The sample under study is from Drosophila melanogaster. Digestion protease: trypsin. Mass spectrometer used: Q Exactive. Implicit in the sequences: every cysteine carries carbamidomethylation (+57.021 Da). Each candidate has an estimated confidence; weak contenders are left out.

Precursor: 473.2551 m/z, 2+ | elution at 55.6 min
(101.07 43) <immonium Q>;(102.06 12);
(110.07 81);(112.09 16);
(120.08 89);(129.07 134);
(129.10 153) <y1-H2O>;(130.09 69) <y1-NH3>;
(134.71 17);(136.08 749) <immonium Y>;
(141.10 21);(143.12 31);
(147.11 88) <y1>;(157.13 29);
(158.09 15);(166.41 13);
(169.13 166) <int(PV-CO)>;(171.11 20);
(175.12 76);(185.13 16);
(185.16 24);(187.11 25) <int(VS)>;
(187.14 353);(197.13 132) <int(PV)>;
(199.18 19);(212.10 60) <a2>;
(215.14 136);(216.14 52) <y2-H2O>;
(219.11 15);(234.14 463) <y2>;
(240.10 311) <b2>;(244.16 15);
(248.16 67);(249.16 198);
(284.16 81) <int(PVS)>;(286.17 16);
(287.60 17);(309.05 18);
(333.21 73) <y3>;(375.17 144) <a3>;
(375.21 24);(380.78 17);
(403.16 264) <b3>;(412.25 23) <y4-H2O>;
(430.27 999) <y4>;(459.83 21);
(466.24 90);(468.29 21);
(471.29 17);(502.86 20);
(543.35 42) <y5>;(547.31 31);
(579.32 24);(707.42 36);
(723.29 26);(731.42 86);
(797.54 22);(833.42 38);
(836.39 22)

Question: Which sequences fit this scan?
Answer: [-17.0265]-QQYIPVSK, very strong, 99%

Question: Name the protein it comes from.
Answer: Dynein, axonemal, heavy chain 3, isoform D (Dnah3, Q9VZ77), residues 3542 to 3549.

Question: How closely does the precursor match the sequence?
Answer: Since the calculated m/z is 473.2556, the error works out to -1.1 ppm.